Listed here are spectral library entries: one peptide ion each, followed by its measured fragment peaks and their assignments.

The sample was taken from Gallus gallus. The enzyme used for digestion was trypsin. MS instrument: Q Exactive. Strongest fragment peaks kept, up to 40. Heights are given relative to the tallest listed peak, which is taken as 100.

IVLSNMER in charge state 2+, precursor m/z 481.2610
104.0533	4 = imm(M)
110.0717	12
120.0811	17
129.0979	19
130.0796	7
136.0764	42
141.0774	8
143.0921	6
147.1131	11
159.0840	12
171.1216	6
173.1256	12
175.1183	27 = y1
185.1608	85
187.0795	12
201.1286	14
213.1570	27 = b2
215.1166	5
219.0900	4
242.1324	5
244.1555	4
249.1603	14
251.1279	3
274.1182	4
277.1544	4
288.2029	6
297.1774	5
315.1573	5
351.2034	4
361.1874	4
535.2891	27
549.2454	10 = y4
606.3235	4
636.2776	37 = y5
663.3445	33
688.3011	18
731.3458	7 = y6-18
749.3605	100 = y6
760.4575	7
848.4290	24 = y7
Confidence: 99%

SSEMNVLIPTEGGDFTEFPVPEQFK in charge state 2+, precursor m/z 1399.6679
214.1189	6 = NV internal
246.0913	5 = MN internal
286.1034	4 = b3-18
304.1147	7 = b3
327.2033	8 = NVL internal
345.1597	7 = MNV internal
355.1613	8 = PEQ internal
405.2164	4 = y3-17
422.2391	4 = y3
514.1608	4
532.1724	8 = b5-17
543.2181	4
549.1945	9 = b5
557.2202	6 = PTEGGD internal
603.2464	7
613.2299	5
620.2719	5
631.2376	18 = b6-17
648.3288	65 = y5
698.3337	5
716.3315	14
726.3131	7
733.3569	5 = y12-18^2
744.3247	20 = b7-17
761.3508	26 = b7
817.4070	4
844.4571	45 = y7
857.4064	8 = b8-17
874.4312	11 = b8
934.3784	6
991.5229	19 = y8
1063.4337	7
1081.4451	12
1120.5508	7 = y9
1277.5625	20
1368.6589	7 = y11
1540.7306	4 = y13
1597.7235	11 = y14
1906.8510	10 = y17-18
1924.8971	100 = y17
Confidence: 99%

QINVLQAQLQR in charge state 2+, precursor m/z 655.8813
101.0711	41 = a1
104.0405	19
110.0717	71
117.0920	19
120.0811	55
122.0096	33
129.0879	62
130.0753	23
136.0713	51
141.0964	18
147.0971	46
157.1106	22
159.0882	18
169.1115	41
175.1164	50 = y1
185.1404	29
197.1301	48
200.1299	35
214.1500	78
226.1162	25
228.1323	58
242.1491	22 = b2
253.0931	18
305.0738	28
338.1818	21 = b3-18
339.1653	50 = b3-17
356.1928	21 = b3
410.2411	23
438.2329	19 = b4-17
581.3060	30
606.2816	17
615.3583	42 = y5
646.8779	31 = precursor-18^2
743.4158	64 = y6
856.5005	100 = y7
888.3282	17
955.5711	29 = y8
1042.5819	16
1069.6132	100 = y9
1080.5579	21
Confidence: 99%

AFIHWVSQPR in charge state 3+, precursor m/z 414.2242
101.0713	5 = imm(Q)
104.0534	5
110.0717	69 = imm(H)
112.0878	4 = imm(R-17)
120.0811	100 = imm(F)
130.0665	8
136.0759	11
138.0667	4
143.1177	5
147.1129	7
155.1162	10
159.0966	20
166.0613	23
171.1471	7
175.1190	18 = y1
183.1466	6
191.1180	32 = a2
203.1214	11
219.1133	4 = b2
223.1550	9 = IH-28 internal
234.1172	8
245.0771	10
251.1484	29 = IH internal
255.1456	19 = y2-17
260.1980	4
272.1714	21 = y2
296.1505	8 = HW-28 internal
299.2077	10
324.1445	12 = HW internal
380.2079	5
387.2714	7
398.2179	9 = FIH internal
437.2283	8 = IHW internal
455.2386	27 = y7^2
487.2628	28 = y4
500.3572	6
586.3317	32 = y5
597.4127	22
772.4099	85 = y6
909.4624	9 = y7
Confidence: 99%

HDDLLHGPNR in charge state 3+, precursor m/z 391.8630
102.0552	4
104.0534	4
110.0723	100 = imm(H)
112.0874	5 = imm(R-17)
116.0689	3
120.0812	41
129.0989	23
130.0855	9
136.0760	16
147.1123	23
149.0230	28
155.0876	4
167.0563	8
173.1190	4
175.1185	26 = y1
183.1167	8
185.1124	5
187.0984	5
191.1182	7
199.1770	18
201.1192	6
217.1350	5
227.1743	4 = LL internal
251.1226	5
253.0989	8
279.1502	10
290.6514	11 = y5^2
350.1237	5
368.1218	14 = b3
386.2139	8 = y3
430.2423	7
443.2364	29 = y4
453.2115	4 = a4
460.2394	9
481.2040	12 = b4
557.2933	24
566.2920	9 = a5
580.2964	10 = y5
594.2876	8 = b5
637.3274	4
Confidence: 99%

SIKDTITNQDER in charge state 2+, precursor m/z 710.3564
110.0717	20
129.1024	100
136.0759	4
147.1080	4
173.1285	49 = a2
175.1190	34 = y1
199.0947	4
201.1233	10 = b2
226.1184	7
244.1328	13
261.0906	3
295.1523	3
301.1292	4
304.1616	40 = y2
312.1523	4
345.1779	4 = KDT internal
367.1982	3
444.2464	12 = b4
545.2930	5 = b5
547.2404	4
581.8389	8
601.2923	11 = y10-18^2
610.3004	47 = y10^2
661.2891	12 = y5
693.3891	5
701.3624	6
725.4655	4
762.3371	45 = y6
853.5637	5
875.4209	23 = y7
958.4603	4 = y8-18
976.4690	41 = y8
1006.5768	4
1025.6128	7
1073.4801	7 = y9-18
1091.4960	70 = y9
1116.5585	3 = b10
1119.6730	4
1201.5781	4 = y10-18
1219.5897	24 = y10
Confidence: 99%